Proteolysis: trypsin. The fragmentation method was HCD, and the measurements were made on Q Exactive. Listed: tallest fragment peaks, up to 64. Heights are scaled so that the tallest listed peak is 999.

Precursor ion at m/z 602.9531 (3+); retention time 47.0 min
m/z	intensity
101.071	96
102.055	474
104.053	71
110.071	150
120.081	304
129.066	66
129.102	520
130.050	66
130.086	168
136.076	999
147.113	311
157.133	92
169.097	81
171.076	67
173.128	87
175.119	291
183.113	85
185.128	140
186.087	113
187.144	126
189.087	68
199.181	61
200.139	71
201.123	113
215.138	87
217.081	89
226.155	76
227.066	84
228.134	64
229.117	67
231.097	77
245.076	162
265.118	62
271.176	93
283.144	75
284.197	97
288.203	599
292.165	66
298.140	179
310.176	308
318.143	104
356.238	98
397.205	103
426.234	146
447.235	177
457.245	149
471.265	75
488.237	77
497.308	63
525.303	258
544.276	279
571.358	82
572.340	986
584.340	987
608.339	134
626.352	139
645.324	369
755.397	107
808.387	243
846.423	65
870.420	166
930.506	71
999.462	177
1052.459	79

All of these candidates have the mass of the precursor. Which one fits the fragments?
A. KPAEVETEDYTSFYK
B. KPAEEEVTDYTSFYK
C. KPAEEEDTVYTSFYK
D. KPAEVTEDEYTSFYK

D fits best. Matching the b and y ions to the spectrum gives 12 for A, 9 for B, 9 for C and 14 for D.

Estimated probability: 99%
Annotated peaks: Imm-E at 102.055 | Imm-F at 120.081 | y1-H2O at 129.102 | y1-NH3 at 130.086 | Imm-Y at 136.076 | y1 at 147.113 | b2 at 226.155 | y2-H2O at 292.165 | int. PAE at 298.140 | y2 at 310.176 | int. PAEV at 397.205 | b4 at 426.234 | y3 at 457.245 | a5 at 497.308 | b5 at 525.303 | y4 at 544.276 | b6-H2O at 608.339 | b6 at 626.352 | y5 at 645.324 | b7 at 755.397 | y6 at 808.387 | b8 at 870.420 | b9 at 999.462 | y8 at 1052.459